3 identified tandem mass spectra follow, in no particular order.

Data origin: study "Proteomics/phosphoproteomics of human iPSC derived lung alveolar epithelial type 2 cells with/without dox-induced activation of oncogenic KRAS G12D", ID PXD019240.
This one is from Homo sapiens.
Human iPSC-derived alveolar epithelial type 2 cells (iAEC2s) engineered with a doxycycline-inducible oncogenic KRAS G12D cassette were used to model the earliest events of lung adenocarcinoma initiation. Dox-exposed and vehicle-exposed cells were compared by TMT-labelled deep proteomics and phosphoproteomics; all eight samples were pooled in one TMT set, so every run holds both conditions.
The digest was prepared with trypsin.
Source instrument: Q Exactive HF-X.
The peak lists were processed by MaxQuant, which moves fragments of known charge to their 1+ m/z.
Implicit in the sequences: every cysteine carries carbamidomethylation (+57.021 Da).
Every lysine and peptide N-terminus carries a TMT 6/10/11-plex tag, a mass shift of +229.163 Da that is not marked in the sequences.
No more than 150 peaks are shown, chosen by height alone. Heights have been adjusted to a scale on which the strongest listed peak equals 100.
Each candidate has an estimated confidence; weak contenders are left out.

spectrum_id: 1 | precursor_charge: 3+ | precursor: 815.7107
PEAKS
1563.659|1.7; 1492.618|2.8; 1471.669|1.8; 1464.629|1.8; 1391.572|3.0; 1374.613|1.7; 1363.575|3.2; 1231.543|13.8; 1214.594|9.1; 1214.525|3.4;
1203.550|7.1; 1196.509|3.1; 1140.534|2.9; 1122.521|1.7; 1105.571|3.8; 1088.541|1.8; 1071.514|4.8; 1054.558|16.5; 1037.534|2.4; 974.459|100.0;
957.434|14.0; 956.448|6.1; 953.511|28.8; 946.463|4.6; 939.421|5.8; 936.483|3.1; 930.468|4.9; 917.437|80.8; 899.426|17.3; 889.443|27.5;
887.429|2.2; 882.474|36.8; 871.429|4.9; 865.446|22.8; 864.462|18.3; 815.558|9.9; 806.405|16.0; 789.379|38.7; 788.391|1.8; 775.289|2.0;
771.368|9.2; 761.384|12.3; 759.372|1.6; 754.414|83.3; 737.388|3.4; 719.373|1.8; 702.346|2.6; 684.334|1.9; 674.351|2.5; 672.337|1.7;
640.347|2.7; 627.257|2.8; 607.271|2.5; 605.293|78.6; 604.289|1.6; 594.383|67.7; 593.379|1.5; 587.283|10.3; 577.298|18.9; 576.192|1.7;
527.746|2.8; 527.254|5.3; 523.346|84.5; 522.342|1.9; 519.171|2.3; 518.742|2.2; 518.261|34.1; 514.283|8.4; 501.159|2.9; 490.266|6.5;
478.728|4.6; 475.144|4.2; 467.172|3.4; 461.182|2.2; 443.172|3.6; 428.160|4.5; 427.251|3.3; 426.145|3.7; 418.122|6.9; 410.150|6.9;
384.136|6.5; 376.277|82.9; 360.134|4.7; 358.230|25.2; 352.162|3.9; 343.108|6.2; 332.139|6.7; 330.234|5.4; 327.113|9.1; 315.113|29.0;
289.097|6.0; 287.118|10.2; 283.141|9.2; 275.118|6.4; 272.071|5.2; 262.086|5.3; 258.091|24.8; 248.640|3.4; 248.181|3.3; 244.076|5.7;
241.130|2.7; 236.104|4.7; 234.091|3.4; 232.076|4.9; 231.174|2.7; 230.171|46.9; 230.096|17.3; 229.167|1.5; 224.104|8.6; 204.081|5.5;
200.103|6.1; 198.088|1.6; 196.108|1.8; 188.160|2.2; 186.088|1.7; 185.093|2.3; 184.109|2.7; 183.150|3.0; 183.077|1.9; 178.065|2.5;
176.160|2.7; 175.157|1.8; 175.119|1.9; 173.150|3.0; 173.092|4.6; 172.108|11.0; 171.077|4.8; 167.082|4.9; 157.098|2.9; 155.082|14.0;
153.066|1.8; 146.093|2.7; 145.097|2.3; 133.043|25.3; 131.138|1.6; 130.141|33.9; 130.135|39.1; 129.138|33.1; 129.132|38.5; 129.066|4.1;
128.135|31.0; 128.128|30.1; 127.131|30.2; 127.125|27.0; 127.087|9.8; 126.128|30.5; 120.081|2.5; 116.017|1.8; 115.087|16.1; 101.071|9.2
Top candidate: QCSPSQGPCCTAQCAFK [near certain]
Bond coverage: 16 of 16; From protein: Disintegrin and metalloproteinase domain-containing protein 10 (ADAM10, O14672); Stretches of unproven order: none
Identified fragments: 101.071 -> Imm-Q, 120.081 -> Imm-F, 126.128 -> reporter ion, 127.087 -> int. GP-CO, 127.125 -> reporter ion, 127.131 -> reporter ion, 128.128 -> reporter ion, 128.135 -> reporter ion, 129.132 -> reporter ion, 129.138 -> reporter ion, 130.135 -> reporter ion, 130.141 -> reporter ion, 131.138 -> reporter ion, 133.043 -> Imm-C(cam), 145.097 -> int. TA-CO, 155.082 -> int. GP, 157.098 -> int. SP-CO, 167.082 -> int. SP-H2O, 172.108 -> int. AQ-CO, 173.092 -> int. TA, 185.093 -> int. SP, 186.088 -> int. QG, 200.103 -> int. AQ, 204.081 -> int. CA-CO, 230.096 -> int. PC-CO, 230.171 -> cleaved tag, 231.174 -> cleaved tag 13C, 232.076 -> int. CA, 234.091 -> int. CT-CO, 244.076 -> int. CT-H2O, 258.091 -> int. PC, 262.086 -> int. CT, 283.141 -> int. QGP, 289.097 -> int. QC, 315.113 -> int. GPC, 330.234 -> a1, 358.230 -> b1, 360.134 -> int. AQC, 376.277 -> y1, 418.122 -> int. PCC, 443.172 -> int. QGPC, 461.182 -> int. CTAQ, 475.144 -> int. GPCC, 490.266 -> a2, 518.261 -> b2, 519.171 -> int. PCCT, 523.346 -> y2, 577.298 -> a3, 587.283 -> b3-H2O, 594.383 -> y3, 605.293 -> b3, 627.257 -> int. PSQGPC, 674.351 -> a4, 684.334 -> b4-H2O, 702.346 -> b4, 737.388 -> y4-NH3, 754.414 -> y4, 761.384 -> a5, 771.368 -> b5-H2O, 789.379 -> b5, 865.446 -> y5-NH3, 882.474 -> y5, 889.443 -> a6, 899.426 -> b6-H2O, 917.437 -> b6, 936.483 -> y6-NH3, 946.463 -> a7, 953.511 -> y6, 956.448 -> b7-H2O, 957.434 -> b7-NH3, 974.459 -> b7, 1037.534 -> y7-NH3, 1054.558 -> y7, 1071.514 -> b8, 1203.550 -> a9, 1214.525 -> b9-NH3, 1214.594 -> y8, 1231.543 -> b9, 1363.575 -> a10, 1374.613 -> y9, 1391.572 -> b10, 1464.629 -> a11, 1471.669 -> y10, 1492.618 -> b11, 1563.659 -> b12

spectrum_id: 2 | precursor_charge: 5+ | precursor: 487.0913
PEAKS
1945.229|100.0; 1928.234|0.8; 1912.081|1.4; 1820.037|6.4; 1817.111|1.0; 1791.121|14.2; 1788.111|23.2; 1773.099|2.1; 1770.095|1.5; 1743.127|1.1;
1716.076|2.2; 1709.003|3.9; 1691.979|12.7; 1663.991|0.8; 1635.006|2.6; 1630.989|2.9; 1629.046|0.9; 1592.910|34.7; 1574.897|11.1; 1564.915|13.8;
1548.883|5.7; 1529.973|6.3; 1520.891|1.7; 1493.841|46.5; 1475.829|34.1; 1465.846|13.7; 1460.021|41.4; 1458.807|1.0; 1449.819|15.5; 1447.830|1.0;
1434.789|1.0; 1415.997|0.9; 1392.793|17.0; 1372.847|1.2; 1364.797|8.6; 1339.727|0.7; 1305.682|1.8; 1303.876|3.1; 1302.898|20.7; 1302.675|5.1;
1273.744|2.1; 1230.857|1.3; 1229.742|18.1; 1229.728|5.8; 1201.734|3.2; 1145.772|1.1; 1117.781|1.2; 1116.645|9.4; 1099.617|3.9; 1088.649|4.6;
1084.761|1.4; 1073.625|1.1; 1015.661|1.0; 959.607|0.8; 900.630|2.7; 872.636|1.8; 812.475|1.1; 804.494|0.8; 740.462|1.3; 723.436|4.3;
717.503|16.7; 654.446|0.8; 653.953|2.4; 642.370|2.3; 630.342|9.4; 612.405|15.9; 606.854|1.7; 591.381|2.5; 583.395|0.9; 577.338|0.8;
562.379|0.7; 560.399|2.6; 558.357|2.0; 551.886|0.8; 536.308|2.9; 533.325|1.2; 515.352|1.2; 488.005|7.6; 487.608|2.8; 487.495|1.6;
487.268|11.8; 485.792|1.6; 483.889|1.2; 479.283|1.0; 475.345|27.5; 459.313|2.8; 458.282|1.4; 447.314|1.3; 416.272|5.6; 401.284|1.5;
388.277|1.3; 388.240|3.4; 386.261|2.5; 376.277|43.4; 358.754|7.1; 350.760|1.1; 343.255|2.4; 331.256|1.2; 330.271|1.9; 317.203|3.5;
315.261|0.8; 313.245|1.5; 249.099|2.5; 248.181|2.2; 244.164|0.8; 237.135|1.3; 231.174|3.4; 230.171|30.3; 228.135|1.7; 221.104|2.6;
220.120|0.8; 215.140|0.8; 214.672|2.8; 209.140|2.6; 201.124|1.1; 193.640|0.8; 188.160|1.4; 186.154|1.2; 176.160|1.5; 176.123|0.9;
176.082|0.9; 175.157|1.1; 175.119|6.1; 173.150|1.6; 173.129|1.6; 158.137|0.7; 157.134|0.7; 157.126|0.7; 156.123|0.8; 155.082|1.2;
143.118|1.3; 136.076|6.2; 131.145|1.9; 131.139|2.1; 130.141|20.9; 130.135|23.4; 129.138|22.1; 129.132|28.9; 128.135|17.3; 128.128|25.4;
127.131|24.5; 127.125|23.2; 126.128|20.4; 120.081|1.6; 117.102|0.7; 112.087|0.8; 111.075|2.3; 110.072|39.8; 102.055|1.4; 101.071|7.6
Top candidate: REDKELYTVVQHVK [near certain]
Bond coverage: 11 of 13; From protein: Wings apart-like protein homolog (WAPL, Q7Z5K2); Stretches of unproven order: E2-D3, K4-E5
Identified fragments: 101.071 -> Imm-Q, 102.055 -> Imm-E, 110.072 -> Imm-H, 111.075 -> Imm-H 13C, 112.087 -> Imm-R-NH3, 126.128 -> reporter ion, 127.125 -> reporter ion, 127.131 -> reporter ion, 128.128 -> reporter ion, 128.135 -> reporter ion, 129.132 -> reporter ion, 129.138 -> reporter ion, 130.135 -> reporter ion, 130.141 -> reporter ion, 131.139 -> reporter ion, 131.145 -> reporter ion, 136.076 -> Imm-Y, 173.129 -> int. TV-CO, 193.640 -> b1^2+, 201.124 -> int. TV, 209.140 -> int. HV-CO, 228.135 -> int. VQ, 230.171 -> cleaved tag, 231.174 -> cleaved tag 13C, 237.135 -> int. HV, 376.277 -> y1, 475.345 -> y2, 606.854 -> b6-NH3^2+, 612.405 -> y3, 630.342 -> b3, 723.436 -> y4-NH3, 740.462 -> y4, 1088.649 -> a5, 1099.617 -> b5-NH3, 1116.645 -> b5, 1201.734 -> a6, 1229.728 -> b6, 1364.797 -> a7, 1392.793 -> b7, 1465.846 -> a8, 1475.829 -> b8-H2O, 1493.841 -> b8, 1564.915 -> a9, 1574.897 -> b9-H2O, 1592.910 -> b9, 1663.991 -> a10, 1691.979 -> b10, 1820.037 -> b11

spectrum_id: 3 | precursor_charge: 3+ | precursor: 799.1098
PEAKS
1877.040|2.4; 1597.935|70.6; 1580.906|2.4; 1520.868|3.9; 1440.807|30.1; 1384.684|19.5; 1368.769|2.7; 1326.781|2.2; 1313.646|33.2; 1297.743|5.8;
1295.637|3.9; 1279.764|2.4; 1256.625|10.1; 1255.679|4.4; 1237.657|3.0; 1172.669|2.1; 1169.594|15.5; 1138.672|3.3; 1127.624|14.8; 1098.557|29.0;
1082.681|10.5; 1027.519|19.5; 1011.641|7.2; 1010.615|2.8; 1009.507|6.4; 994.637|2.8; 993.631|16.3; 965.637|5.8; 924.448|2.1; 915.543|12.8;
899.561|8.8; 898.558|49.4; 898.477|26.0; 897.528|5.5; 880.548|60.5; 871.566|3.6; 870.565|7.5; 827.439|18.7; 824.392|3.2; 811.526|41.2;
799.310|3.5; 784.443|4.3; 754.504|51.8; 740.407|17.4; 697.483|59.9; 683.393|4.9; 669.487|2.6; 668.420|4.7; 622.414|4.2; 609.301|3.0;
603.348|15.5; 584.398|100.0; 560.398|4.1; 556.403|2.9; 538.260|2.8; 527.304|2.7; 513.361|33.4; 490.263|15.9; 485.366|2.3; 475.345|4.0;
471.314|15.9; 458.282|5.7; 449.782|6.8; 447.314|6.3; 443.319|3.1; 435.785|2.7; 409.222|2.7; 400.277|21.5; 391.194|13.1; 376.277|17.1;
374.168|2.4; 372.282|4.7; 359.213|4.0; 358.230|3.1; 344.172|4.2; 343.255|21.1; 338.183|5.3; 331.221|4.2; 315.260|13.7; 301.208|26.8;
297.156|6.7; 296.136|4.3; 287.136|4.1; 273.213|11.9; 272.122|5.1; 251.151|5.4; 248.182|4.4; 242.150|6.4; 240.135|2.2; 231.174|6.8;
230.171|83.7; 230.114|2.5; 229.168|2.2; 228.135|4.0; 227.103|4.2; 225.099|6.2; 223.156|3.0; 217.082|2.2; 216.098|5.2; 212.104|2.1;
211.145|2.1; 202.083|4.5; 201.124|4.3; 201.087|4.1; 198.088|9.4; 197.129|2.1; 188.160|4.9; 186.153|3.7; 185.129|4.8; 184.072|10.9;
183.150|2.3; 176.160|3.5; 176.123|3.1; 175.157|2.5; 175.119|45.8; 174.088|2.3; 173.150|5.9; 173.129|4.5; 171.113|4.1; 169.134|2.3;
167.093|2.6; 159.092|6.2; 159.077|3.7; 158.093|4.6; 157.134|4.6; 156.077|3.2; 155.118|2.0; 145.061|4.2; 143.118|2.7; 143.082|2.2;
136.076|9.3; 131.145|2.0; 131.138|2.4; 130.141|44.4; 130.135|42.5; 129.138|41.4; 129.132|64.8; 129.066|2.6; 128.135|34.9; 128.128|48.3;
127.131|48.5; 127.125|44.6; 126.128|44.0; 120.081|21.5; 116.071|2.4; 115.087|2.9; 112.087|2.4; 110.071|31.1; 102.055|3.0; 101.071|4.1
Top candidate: AVLALGGSLAGSAAEASHLVTDR [near certain]
Bond coverage: 21 of 22; From protein: Mediator of DNA damage checkpoint protein 1 (MDC1, Q14676); Stretches of unproven order: T21-D22
Identified fragments: 101.071 -> int. AG-CO, 102.055 -> Imm-E, 110.071 -> Imm-H, 112.087 -> Imm-R-NH3, 115.087 -> int. AA-CO, 126.128 -> reporter ion, 127.125 -> reporter ion, 127.131 -> reporter ion, 128.128 -> reporter ion, 128.135 -> reporter ion, 129.066 -> int. AG, 129.132 -> reporter ion, 129.138 -> reporter ion, 130.135 -> reporter ion, 130.141 -> reporter ion, 131.138 -> reporter ion, 131.145 -> reporter ion, 143.082 -> int. AA, 143.118 -> int. LG-CO, 145.061 -> int. GS, 157.134 -> int. LA-CO, 158.093 -> y1-NH3, 159.077 -> int. SA, 171.113 -> int. LG, 173.129 -> int. SL-CO, 175.119 -> y1, 176.123 -> y1 13C, 184.072 -> int. GGS-H2O, 185.129 -> int. LA, 198.088 -> int. AGS-H2O, 201.087 -> int. AE, 201.124 -> int. SL, 202.083 -> int. GGS, 212.104 -> int. SAA-H2O, 216.098 -> int. AGS, 217.082 -> int. TD, 223.156 -> int. HL-CO, 225.099 -> int. SH, 228.135 -> int. LGG, 230.114 -> int. SAA, 230.171 -> cleaved tag, 231.174 -> cleaved tag 13C, 242.150 -> int. ALG, 251.151 -> int. HL, 273.213 -> a1, 287.136 -> int. AGSA, 296.136 -> int. ASH, 301.208 -> b1, 338.183 -> int. SHL, 372.282 -> a2, 374.168 -> y3-NH3, 391.194 -> y3, 400.277 -> b2, 409.222 -> int. ASHL, 485.366 -> a3, 490.263 -> y4, 513.361 -> b3, 556.403 -> a4, 584.398 -> b4, 603.348 -> y5, 669.487 -> a5, 697.483 -> b5, 740.407 -> y6, 754.504 -> b6, 811.526 -> b7, 827.439 -> y7, 870.565 -> a8, 871.566 -> a8 13C, 880.548 -> b8-H2O, 898.477 -> y8, 898.558 -> b8, 899.561 -> b8 13C, 993.631 -> b9-H2O, 994.637 -> b9-H2O 13C, 1009.507 -> y9-H2O, 1011.641 -> b9, 1027.519 -> y9, 1082.681 -> b10, 1098.557 -> y10, 1169.594 -> y11, 1256.625 -> y12, 1279.764 -> b13-H2O, 1295.637 -> y13-H2O, 1313.646 -> y13, 1384.684 -> y14